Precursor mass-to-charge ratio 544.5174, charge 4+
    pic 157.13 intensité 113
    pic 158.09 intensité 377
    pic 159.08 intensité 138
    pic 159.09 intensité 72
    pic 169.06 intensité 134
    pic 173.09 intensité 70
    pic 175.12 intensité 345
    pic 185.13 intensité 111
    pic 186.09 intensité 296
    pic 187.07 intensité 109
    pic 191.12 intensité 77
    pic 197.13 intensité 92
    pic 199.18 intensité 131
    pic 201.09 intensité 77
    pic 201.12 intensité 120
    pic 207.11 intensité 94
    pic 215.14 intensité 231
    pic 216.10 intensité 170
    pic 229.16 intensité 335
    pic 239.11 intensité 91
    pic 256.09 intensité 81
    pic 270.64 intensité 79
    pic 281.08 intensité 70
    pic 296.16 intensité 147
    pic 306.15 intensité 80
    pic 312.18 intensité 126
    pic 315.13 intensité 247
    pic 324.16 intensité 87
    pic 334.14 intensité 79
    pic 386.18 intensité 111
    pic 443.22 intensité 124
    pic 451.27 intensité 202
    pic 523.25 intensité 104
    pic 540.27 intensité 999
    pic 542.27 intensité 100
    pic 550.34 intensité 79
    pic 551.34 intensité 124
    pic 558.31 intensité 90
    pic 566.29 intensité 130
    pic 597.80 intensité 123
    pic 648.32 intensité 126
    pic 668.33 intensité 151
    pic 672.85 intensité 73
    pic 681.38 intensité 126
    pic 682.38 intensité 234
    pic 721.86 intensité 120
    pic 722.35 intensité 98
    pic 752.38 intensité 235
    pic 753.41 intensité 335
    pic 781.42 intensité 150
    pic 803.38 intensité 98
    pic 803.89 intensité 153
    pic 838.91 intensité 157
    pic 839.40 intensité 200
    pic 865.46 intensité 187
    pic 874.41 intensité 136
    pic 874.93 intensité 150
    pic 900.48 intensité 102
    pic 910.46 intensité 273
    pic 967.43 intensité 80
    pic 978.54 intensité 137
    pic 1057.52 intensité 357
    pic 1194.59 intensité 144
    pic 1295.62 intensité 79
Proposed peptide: NAELAAYFTHFELQPMHR (confidence 99%)
Mods: none
Chemical formula: C99H143N27O27S
Monoisotopic mass: 2174.0367 Da
Precursor error: +1.7 ppm
Cleavages seen: 16 of 17
Neutral mass: 2174.040 Da
Order taken from the database: N1-A2
Peak identities:
| m/z | ion |
|---|---|
| 175.12 | y1 |
| 312.18 | y2 |
| 443.22 | y3 |
| 540.27 | y4 |
| 270.64 | y4^2 |
| 668.33 | y5 |
| 781.42 | y6 |
| 910.46 | y7 |
| 1057.52 | y8 |
| 1194.59 | y9 |
| 597.80 | y9^2 |
| 1295.62 | y10 |
| 648.32 | y10^2 |
| 721.86 | y11^2 |
| 803.38 | y12^2 |
| 838.91 | y13^2 |
| 874.41 | y14^2 |
| 186.09 | b2 |
| 315.13 | b3 |
| 523.25 | y4-17 |
| 169.06 | b2-17 |
| 158.09 | a2 |
| 157.13 | int. LA-28 |
| 173.09 | int. AE-28 |
| 185.13 | int. LA |
| 201.09 | int. AE |
| 239.11 | int. TH |
| 306.15 | int. AAY |
| 386.18 | int. FTH |
| 803.89 | y12^2 M+1 |
| 839.40 | y13^2 M+1 |

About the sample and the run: The protease used was trypsin. Fragmentation type: HCD.